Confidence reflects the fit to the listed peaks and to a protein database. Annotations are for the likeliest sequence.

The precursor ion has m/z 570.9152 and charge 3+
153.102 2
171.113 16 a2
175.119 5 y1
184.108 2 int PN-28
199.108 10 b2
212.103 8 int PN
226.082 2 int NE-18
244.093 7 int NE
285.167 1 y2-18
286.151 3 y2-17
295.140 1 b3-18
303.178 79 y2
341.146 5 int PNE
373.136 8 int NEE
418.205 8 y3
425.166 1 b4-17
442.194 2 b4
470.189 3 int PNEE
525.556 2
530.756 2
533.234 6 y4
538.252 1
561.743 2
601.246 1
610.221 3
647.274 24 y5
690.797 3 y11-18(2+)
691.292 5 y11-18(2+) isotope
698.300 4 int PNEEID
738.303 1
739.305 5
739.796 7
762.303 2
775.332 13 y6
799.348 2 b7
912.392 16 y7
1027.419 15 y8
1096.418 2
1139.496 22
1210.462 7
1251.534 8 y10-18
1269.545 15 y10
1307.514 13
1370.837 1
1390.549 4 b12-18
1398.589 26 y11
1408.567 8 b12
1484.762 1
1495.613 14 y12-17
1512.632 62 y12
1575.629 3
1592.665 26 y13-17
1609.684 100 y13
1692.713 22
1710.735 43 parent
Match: TPNEEIDHQNDDQR
Confidence in the match: 0.99
Mods: none
Elemental formula: C67H103N23O30
Mass error: -0.2 ppm
Cleavages seen: 12 of 13
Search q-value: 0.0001
Protein match: Dedicator of cytokinesis protein 7 (Dock7, Q8R1A4)
Location: 214-227
Taxon: Mus musculus
Order taken from the database: E5-I6

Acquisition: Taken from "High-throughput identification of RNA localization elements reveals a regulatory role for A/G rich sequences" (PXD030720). This sample is of Mus musculus origin. Sample conditions: material: RNA pull-down eluate from differentiated neuronal cell lysate; extract: desthiobiotinylated RNA affinity purification. The digesting enzyme was trypsin. Analysis was carried out on Q Exactive HF. Peaks come from MaxQuant's processed lists, in which most multiply charged fragments are given as 1+.